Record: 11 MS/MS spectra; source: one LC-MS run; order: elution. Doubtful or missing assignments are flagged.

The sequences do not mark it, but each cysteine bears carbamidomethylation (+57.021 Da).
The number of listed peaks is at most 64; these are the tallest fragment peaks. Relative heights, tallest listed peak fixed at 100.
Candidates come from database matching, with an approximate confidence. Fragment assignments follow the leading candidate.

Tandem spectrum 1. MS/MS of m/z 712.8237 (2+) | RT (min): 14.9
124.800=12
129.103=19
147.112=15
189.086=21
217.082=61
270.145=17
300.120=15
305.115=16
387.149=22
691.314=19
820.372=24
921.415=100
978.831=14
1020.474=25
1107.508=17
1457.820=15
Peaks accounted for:
- 147.11: y1 +K
- 691.31: y6
- 820.37: y7 +E
- 921.42: y8 +T
- 1020.47: y9 +V
- 1107.51: y10 +S
- 217.08: b2 +SE
- 129.10: y1-H2O
- 300.12: b3-H2O
- 387.15: b4-H2O
- 189.09: a2
Best hit: SETSVTESEEQAK
ID confidence: confident, 99%
Could also be: nothing close
Cleavages seen: 7 of 12 | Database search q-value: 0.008

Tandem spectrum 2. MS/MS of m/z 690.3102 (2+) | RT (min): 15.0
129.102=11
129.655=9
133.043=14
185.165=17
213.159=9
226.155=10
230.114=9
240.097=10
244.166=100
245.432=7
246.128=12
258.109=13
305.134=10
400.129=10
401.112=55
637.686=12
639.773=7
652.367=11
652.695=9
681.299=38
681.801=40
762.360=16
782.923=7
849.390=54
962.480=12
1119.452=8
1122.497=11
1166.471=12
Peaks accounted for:
- 244.17: y2 +PK
- 762.36: y7
- 849.39: y8 +S
- 962.48: y9 +I
- 1122.50: y10 +C
- 258.11: b2 +QE
- 129.10: y1-H2O
- 226.16: y2-H2O
- 240.10: b2-H2O
- 400.13: b3-H2O
- 401.11: b3-NH3
- 230.11: a2
- 681.30: parent-H2O++
- 681.80: parent-NH3++
- 133.04: Imm-C(cam)
Best hit: QECISSTNTDPK
ID confidence: probable, 90%
Could also be: nothing close
Cleavages seen: 5 of 11 | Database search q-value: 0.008

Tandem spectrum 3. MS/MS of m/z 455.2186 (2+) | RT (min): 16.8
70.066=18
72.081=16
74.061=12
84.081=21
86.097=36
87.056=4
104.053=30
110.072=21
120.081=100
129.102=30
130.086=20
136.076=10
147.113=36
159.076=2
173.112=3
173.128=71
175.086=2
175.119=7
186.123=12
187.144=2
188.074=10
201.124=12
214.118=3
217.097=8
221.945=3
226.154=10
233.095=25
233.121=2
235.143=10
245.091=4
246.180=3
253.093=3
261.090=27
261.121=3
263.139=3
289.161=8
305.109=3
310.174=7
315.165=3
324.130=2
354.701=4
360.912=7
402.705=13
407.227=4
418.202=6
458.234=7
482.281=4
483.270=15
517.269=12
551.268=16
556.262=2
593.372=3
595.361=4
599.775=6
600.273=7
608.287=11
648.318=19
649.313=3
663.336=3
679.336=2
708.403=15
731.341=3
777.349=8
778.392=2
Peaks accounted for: nothing assigned
Best hit: not identified

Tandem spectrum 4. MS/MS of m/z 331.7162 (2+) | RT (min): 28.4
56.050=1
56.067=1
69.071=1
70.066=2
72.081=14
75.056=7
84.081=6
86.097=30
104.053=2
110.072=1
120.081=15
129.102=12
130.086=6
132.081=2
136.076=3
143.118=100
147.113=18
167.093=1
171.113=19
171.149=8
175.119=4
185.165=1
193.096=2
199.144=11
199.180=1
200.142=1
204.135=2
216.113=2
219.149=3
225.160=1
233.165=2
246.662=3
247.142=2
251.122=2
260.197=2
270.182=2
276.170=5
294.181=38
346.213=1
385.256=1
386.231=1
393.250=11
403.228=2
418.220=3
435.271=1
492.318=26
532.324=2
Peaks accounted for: nothing assigned
Best hit: no confident match

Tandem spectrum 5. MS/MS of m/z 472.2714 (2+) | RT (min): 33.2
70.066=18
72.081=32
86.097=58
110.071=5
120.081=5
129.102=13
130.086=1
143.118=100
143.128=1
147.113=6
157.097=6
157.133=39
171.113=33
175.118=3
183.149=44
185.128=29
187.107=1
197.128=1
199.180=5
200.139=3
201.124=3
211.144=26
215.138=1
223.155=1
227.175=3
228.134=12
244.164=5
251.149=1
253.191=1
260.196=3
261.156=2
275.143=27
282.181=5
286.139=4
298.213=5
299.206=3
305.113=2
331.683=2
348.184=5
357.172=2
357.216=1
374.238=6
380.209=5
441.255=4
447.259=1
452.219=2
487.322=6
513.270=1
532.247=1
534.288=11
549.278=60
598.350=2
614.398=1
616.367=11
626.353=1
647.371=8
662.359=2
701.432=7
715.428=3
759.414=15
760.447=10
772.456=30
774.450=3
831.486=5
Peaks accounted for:
- 175.12: y1 +R
- 452.22: y4 +GGY
- 549.28: y5 +P
- 275.14: y5++
- 662.36: y6 +L
- 331.68: y6++
- 759.41: y7 +P
- 380.21: y7++
- 185.13: b2 +AL
- 282.18: b3 +P
- 532.25: y5-NH3
- 157.13: a2
- 70.07: Imm-P
- 86.10: Imm-L/I
Best hit: ALPLPGGYR
ID confidence: likely, 75%
Could also be: something unlisted, unlikely, 25%
Probable co-eluting peptide: AVGVELNLK (2+), giving y1 147.11, b2 171.11, b3 228.13, y2 260.20, y3 374.24, y4 487.32, y5 616.37, y6 715.43, y7 772.46

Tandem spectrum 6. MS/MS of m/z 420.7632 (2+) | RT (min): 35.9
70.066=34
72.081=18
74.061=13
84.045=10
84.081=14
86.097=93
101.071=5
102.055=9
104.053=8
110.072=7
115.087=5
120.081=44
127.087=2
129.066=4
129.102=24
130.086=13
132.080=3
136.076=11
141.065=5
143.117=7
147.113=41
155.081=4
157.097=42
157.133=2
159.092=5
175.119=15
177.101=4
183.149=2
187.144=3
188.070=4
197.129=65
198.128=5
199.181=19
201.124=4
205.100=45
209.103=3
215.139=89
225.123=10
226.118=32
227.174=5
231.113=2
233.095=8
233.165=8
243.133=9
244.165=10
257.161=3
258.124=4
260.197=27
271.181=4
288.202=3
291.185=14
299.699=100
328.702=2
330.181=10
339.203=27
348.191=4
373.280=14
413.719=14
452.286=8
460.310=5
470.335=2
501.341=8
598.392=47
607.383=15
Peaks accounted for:
- 147.11: y1 +K
- 260.20: y2 +L
- 373.28: y3 +I
- 501.34: y4 +Q
- 598.39: y5 +P
- 299.70: y5++
- 243.13: b2 +EL
- 129.10: y1-H2O
- 130.09: y1-NH3
- 291.19: y5-NH3++
- 225.12: b2-H2O
- 102.06: a1
- 215.14: a2
- 199.18: int IL-CO
- 226.12: int PQ
- 227.17: int IL
- 339.20: int LPQ
- 452.29: int LPQI
- 70.07: Imm-P
- 84.05: Imm-E-H2O
- 84.08: Imm-K-NH3
- 86.10: Imm-L/I
- 101.07: Imm-Q
Best hit: ELPQILK
ID confidence: likely, 75%
Could also be: something unlisted, unlikely, 25%

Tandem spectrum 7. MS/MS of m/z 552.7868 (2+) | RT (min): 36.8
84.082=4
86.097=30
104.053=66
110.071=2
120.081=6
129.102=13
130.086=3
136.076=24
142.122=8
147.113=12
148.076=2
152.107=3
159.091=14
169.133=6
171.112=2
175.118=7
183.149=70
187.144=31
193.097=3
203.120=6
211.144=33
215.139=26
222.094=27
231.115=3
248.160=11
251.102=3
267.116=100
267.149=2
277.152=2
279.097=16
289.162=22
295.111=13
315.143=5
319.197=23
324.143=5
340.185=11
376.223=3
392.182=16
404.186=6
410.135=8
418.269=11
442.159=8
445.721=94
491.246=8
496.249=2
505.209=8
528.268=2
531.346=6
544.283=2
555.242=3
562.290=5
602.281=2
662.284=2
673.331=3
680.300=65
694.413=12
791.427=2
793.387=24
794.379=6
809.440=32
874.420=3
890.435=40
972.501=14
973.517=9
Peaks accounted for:
- 175.12: y1 +R
- 289.16: y3 +GG
- 404.19: y4 +D
- 680.30: y6 +EF
- 793.39: y7 +I
- 890.44: y8 +P
- 445.72: y8++
- 496.25: y9++ +T
- 215.14: b2 +LT
- 662.28: y6-H2O
- 187.14: a2
- 340.19: int PIE
- 602.28: int PIEFD
- 86.10: Imm-L/I
- 120.08: Imm-F
Best hit: LTPIEFDGGR
ID confidence: probable, 95%
Could also be: nothing close
Cleavages seen: 7 of 9 | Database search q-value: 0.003

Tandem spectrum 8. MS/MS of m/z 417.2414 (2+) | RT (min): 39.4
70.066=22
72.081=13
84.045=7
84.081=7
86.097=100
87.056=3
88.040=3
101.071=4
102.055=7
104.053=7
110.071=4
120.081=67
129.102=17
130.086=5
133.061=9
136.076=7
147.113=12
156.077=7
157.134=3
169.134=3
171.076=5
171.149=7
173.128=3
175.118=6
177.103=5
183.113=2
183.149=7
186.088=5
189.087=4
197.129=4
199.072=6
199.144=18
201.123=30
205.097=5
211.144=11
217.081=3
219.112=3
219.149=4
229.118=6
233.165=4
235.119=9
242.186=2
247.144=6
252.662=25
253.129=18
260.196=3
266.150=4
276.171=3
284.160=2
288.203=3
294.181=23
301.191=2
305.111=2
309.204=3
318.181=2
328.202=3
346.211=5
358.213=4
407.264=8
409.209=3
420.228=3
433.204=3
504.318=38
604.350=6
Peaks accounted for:
- 147.11: y1 +K
- 294.18: y2 +F
- 407.26: y3 +L
- 504.32: y4 +P
- 252.66: y4++
- 309.20: y5++ +L
- 217.08: b2 +ES
- 129.10: y1-H2O
- 130.09: y1-NH3
- 276.17: y2-H2O
- 199.07: b2-H2O
- 409.21: b4-H2O
- 102.06: a1
- 189.09: a2
- 173.13: int SL-CO
- 183.11: int SL-H2O
- 183.15: int LP-CO
- 201.12: int SL
- 211.14: int LP
- 358.21: int PLF
- 70.07: Imm-P
- 84.05: Imm-E-H2O
- 84.08: Imm-K-NH3
- 86.10: Imm-L/I
- 120.08: Imm-F
Best hit: ESLPLFK
ID confidence: probable, 85%
Could also be: something unlisted, unlikely, 15%
Cleavages seen: 5 of 6 | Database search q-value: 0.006

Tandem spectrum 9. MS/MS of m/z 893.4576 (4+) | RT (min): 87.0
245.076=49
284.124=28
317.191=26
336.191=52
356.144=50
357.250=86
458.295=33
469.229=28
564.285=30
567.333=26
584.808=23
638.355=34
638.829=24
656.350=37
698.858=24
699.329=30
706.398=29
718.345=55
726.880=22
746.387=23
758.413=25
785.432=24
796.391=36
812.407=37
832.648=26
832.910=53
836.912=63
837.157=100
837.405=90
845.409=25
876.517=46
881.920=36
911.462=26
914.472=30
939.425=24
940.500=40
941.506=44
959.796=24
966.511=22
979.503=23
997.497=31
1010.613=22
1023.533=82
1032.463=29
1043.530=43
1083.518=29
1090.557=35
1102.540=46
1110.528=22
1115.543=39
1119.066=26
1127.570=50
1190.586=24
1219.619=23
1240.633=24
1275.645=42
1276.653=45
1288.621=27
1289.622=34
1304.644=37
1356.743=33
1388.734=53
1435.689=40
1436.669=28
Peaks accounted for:
- 317.19: y3 +AAR
- 567.33: y5 +HL
- 785.43: y7 +FA
- 914.47: y8 +E
- 1043.53: y9 +E
- 1190.59: y10 +F
- 1304.64: y11 +N
- 1435.69: y12 +M
- 718.35: y12++
- 796.39: y14++ +GV
- 881.92: y16++ +GN
- 939.43: y17++ +D
- 1032.46: y19++ +DA
- 1115.54: y30+++
- 836.91: y30++++
- 837.16: y30++++ isotope
- 837.41: y30++++ 2nd isotope
Best hit: LLPEELTEIVKEIDADGNGVMNFEEFAHLAAR
ID confidence: probable, 90%
Could also be: nothing close
Cleavages seen: 13 of 31 | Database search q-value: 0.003

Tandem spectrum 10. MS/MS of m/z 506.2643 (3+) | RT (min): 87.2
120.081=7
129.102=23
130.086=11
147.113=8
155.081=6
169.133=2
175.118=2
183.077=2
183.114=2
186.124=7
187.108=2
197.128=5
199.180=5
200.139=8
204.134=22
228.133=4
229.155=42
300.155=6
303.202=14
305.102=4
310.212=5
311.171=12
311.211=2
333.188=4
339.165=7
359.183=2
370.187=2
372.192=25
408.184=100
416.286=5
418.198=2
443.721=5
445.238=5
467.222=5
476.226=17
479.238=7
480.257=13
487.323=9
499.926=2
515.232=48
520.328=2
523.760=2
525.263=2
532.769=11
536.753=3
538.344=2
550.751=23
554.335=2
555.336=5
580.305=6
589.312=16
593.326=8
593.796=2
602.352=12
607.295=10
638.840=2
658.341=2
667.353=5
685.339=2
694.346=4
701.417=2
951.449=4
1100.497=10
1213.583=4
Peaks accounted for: nothing assigned
Best hit: not identified

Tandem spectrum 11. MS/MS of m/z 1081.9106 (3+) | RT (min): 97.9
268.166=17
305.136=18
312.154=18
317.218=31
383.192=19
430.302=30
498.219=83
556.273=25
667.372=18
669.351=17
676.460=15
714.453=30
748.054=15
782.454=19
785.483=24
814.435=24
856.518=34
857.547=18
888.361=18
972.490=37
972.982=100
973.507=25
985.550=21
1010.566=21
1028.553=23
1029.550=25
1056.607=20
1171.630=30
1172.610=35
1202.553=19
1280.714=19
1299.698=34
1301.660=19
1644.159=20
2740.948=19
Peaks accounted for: nothing assigned
Best hit: no reliable match

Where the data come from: Material from Psylliodes chrysocephalus was analysed. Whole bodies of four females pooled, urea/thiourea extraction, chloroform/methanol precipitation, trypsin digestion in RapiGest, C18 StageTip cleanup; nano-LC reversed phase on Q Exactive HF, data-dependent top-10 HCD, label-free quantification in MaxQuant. Sample conditions: material: whole body, adult females (pool of 4). For digestion, trypsin was used. Fragmentation: HCD.